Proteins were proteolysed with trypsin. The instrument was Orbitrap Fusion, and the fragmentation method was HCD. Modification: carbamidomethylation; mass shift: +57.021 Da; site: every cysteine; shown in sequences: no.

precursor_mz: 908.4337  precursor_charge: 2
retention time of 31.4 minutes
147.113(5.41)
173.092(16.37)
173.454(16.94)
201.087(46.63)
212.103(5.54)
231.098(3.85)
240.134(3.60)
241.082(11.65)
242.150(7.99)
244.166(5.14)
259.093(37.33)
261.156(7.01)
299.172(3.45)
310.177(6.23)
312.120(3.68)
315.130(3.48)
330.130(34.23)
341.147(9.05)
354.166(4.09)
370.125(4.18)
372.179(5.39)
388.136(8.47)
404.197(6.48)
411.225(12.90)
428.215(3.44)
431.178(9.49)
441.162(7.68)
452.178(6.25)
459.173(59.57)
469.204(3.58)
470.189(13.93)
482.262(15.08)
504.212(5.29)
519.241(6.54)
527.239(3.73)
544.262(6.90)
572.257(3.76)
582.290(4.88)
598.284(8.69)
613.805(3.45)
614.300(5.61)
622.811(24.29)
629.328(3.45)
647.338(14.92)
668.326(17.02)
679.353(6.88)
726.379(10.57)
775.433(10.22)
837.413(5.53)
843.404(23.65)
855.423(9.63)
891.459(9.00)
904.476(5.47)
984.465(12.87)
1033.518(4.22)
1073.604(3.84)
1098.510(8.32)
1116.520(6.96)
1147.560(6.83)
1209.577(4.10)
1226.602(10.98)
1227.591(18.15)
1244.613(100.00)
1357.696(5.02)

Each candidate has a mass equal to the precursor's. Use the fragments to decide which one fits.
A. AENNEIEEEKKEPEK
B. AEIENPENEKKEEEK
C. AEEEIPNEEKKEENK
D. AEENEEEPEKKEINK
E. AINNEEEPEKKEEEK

Candidate C, AEEEIPNEEKKEENK. Matched fragment ions of the b and y series: 3 for A, 3 for B, 16 for C, 4 for D and 2 for E.

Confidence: 99%
Assigned peaks:
147.113 y_1+
173.092 a_2+
201.087 b_2+
212.103 internal PN
231.098 internal EE-CO
241.082 internal EE-H2O
259.093 internal EE
261.156 y_2+
312.120 b_3-H2O+
330.130 b_3+
341.147 internal PNE
354.166 internal EEI-H2O
370.125 internal EEE-H2O
372.179 internal EEI
388.136 internal EEE
431.178 a_4+
441.162 b_4-H2O+
459.173 b_4+
470.189 internal PNEE
519.241 y_4+
544.262 a_5+
572.257 b_5+
598.284 internal PNEEK
613.805 y_10-H2O++
614.300 y_10-NH3++
622.811 y_10++
629.328 y_5-H2O+
647.338 y_5+
679.353 y_11++
726.379 internal PNEEKK
775.433 y_6+
904.476 y_7+
1033.518 y_8+
1147.560 y_9+
1226.602 y_10-H2O+
1227.591 y_10-NH3+
1244.613 y_10+
1357.696 y_11+